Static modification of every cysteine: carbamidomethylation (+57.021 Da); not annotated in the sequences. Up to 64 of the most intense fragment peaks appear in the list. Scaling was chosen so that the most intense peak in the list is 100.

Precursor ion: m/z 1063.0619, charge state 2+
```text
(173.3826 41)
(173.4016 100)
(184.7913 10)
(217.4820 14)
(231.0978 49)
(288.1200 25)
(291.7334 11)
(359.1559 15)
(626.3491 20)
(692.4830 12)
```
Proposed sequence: AAELGLAPLAEIIGYGQVAGPD - low, 60%
Precursor neutral mass: 2124.109 Da
Marked peaks:
```text
(173.3826 41) [n/a]
(173.4016 100) [n/a]
(184.7913 10) [n/a]
(217.4820 14) [n/a]
(231.0978 49) [y2]
(288.1200 25) [y3]
(291.7334 11) [n/a]
(359.1559 15) [y4]
(626.3491 20) [b7]
(692.4830 12) [n/a]
```

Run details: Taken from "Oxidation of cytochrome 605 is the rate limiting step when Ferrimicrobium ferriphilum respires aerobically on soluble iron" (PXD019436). The sample was prepared from Ferrimicrobium acidiphilum DSM 19497. Sample details: run type: fraction series; strain: DSM 19497; material: cells; fraction: basic reverse phase fraction 02. The protein sample was treated with trypsin for digestion. Setup: Orbitrap Fusion, HCD.